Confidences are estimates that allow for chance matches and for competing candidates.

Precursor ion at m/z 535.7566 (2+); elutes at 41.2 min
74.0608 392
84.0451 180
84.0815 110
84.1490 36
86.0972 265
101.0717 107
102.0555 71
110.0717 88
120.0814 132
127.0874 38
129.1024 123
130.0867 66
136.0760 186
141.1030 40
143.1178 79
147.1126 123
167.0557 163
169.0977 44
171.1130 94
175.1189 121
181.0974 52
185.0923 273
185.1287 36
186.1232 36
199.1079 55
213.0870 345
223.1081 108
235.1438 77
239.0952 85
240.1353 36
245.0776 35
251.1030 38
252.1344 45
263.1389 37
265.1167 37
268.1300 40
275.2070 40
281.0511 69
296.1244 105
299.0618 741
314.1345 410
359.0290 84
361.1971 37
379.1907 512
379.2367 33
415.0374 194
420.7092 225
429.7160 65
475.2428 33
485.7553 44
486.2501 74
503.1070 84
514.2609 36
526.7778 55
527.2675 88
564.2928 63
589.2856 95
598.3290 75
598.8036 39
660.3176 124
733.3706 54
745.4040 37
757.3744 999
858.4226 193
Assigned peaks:
mz,ion
175.12,y1
361.20,y2
475.24,y3
589.29,y4
660.32,y5
757.37,y6
379.19,y6^2
858.42,y7
429.72,y7^2
213.09,b2
314.13,b3
420.71,y7-H2O^2
296.12,b3-H2O
185.09,a2
141.10,int. PA-CO
169.10,int. PA
171.11,int. PT-CO
181.10,int. PT-H2O
199.11,int. PT
74.06,immonium T
Proposed sequence: DPTPANNWR
Conf.: very high
Modifications: none
Bond coverage: 7 of 8
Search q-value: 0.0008
Source protein: Vinculin (WBGene00276993, A0A2A6BYP4)
Position in protein: 749-757
Protein's organism: Pristionchus pacificus
Observed mass: 1069.499 Da
Order not shown by the fragments: D1-P2

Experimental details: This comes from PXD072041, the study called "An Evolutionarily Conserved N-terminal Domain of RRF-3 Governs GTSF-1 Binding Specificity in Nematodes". Species in the dataset: Caenorhabditis briggsae and Pristionchus pacificus. The sample: material: whole animals (gravid adults); genotype: wild type; treatment: IgG control (rabbit IgG); time: adult; extract: immunoprecipitation. The enzyme used for digestion was trypsin. Instrument: Q Exactive Plus; fragmentation: HCD.